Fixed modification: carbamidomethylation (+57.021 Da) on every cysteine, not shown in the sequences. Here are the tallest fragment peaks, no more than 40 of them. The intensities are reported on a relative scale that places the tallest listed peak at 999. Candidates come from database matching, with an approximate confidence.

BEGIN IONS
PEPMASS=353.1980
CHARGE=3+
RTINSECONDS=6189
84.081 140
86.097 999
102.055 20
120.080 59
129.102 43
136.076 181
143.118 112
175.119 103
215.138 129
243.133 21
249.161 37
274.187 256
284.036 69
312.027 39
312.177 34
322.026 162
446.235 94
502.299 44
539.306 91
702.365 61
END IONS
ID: LELYNLHR [very high]
Mods: none; Elemental formula: C48H76N14O13; Calculated mass: 1056.5716 Da; Precursor error: +0.5 ppm; Intensity explained: 61%; Bond coverage: 5 of 7; Protein match: NhaP-type Na+/H+ and K+/H+ antiporters (PP_1587, Q88MI4); Residues: 532-539; Protein's organism: Pseudomonas putida
Fragment ions:
175.119 y1
312.177 y2
539.306 y4
702.365 y5
243.133 b2
215.138 a2
86.097 immonium L/I
102.055 immonium E
136.076 immonium Y

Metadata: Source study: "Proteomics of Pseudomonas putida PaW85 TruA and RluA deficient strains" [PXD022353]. The biological material was derived from Pseudomonas putida KT2440. Conditions of this sample: strain: PaW85 (KT2440 isogenic); material: whole cells; genotype: wild type; medium: M9 glucose + casamino acids; time: mid-log phase. Digestion was done with trypsin. Recorded on LTQ Orbitrap XL.